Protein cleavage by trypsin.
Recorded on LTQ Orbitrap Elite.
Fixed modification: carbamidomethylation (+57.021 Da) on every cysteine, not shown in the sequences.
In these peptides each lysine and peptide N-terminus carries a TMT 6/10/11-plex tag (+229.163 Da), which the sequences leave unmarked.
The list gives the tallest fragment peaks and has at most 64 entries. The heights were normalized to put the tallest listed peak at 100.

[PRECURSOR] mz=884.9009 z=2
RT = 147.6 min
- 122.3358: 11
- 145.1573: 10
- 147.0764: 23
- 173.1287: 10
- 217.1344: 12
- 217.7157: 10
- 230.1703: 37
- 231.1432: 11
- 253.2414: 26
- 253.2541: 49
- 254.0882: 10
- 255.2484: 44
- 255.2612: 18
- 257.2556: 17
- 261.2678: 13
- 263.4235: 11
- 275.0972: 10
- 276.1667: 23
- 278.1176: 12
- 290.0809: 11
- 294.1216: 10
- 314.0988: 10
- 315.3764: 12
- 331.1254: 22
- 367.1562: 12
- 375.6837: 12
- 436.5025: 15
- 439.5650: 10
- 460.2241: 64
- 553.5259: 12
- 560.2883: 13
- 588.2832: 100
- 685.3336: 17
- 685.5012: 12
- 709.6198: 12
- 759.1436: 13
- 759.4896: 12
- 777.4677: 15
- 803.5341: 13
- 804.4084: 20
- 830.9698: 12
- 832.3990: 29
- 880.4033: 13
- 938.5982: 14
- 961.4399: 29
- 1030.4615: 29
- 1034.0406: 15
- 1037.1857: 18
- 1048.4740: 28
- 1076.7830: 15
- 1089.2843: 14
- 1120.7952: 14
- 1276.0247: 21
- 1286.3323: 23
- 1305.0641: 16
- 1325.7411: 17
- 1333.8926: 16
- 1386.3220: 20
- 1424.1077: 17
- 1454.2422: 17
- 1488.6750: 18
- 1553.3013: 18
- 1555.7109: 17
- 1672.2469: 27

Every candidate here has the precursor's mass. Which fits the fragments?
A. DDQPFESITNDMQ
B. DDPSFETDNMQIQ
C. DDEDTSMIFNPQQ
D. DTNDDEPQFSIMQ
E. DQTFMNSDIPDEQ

The answer is DDQPFESITNDMQ, option A. b and y ions matched in the spectrum: 8 for A, 2 for B, 2 for C, 3 for D and 1 for E.

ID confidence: 0.99
Peak annotations: 147.08 = y1, 230.17 = tag ion, 278.12 = y2, 331.13 = internal TND, 460.22 = b2, 560.29 = a3, 588.28 = b3, 685.33 = b4, 804.41 = a5, 832.40 = b5, 961.44 = b6, 1030.46 = b7-H2O, 1048.47 = b7